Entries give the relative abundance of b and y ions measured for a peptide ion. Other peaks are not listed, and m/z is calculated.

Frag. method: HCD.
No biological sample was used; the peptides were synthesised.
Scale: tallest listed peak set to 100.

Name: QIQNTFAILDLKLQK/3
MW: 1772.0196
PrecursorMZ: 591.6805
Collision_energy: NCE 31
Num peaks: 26
147.113 15 y1
242.150 23 b2
275.171 8 y2
315.221 12 y5^2
370.208 3 b3
372.734 7 y6^2
388.255 18 y3
429.276 28 y7^2
485.818 21 y8^2
516.350 19 y4
521.337 30 y9^2
585.299 9 b5
594.871 25 y10^2
629.434 30 y5
645.395 22 y11^2
702.417 36 y12^2
744.461 77 y6
749.935 10 b13^2
766.446 22 y13^2
803.405 9 b7
822.988 7 y14^2
857.545 100 y7
916.489 3 b8
970.630 42 y8
1041.667 34 y9
1188.735 11 y10

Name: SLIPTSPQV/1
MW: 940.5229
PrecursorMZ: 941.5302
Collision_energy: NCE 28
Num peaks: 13
201.123 4 b2
246.145 3 y2
314.207 4 b3
343.198 63 y3
411.260 1 b4
430.230 17 y4
512.308 1 b5
531.277 1 y5
599.340 7 b6
628.330 100 y6
696.393 1 b7
741.414 10 y7
824.451 1 b8

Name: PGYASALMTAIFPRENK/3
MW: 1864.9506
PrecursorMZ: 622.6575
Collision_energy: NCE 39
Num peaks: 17
147.113 78 y1
155.081 98 b2
261.156 23 y2
318.145 44 b3
389.182 39 b4
476.214 12 b5
547.251 34 b6
643.352 100 y5
660.335 46 b7
774.914 22 y14^2
790.421 94 y6
903.505 74 y7
963.460 12 b10
974.542 54 y8
1075.589 75 y9
1206.630 29 y10
1319.714 12 y11

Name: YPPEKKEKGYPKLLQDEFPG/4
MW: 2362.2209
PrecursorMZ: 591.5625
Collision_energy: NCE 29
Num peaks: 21
173.092 100 y2
261.123 17 b2
320.160 2 y3
358.176 1 b3
487.219 1 b4
500.777 1 b8^2
529.287 3 b9^2
557.987 1 b14^3
600.673 1 b15^3
610.819 3 b10^2
615.314 1 b5
639.016 7 b16^3
682.030 19 b17^3
723.393 2 b12^2
731.053 16 b18^3
779.935 3 b13^2
836.477 4 b14^2
900.506 4 b15^2
958.020 7 b16^2
1022.541 21 b17^2
1220.631 1 b10

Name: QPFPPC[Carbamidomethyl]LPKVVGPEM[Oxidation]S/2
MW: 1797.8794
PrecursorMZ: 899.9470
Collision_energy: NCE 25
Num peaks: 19
226.119 10 b2
253.085 10 y2
373.187 24 b3
479.181 22 y4
536.202 43 y5
567.293 9 b5
635.271 16 y6
665.331 6 y12^2
713.857 100 y13^2
787.391 16 y14^2
835.918 4 y15^2
840.407 6 b7
847.426 5 b15^2
862.434 5 y8
959.487 30 y9
1072.571 10 y10
1263.692 8 b11
1329.654 19 y12
1426.707 24 y13

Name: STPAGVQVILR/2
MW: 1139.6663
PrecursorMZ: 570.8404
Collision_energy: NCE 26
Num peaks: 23
175.119 1 y1
189.087 5 b2
286.140 1 b3
288.203 1 y2
314.711 1 y5^2
357.177 1 b4
364.245 1 y6^2
392.756 1 y7^2
401.287 1 y3
414.198 1 b5
428.274 1 y8^2
476.801 100 y9^2
500.355 1 y4
513.267 1 b6
527.324 1 y10^2
628.414 3 y5
641.325 1 b7
727.482 1 y6
740.394 1 b8
784.504 5 y7
853.478 1 b9
855.541 2 y8
952.594 6 y9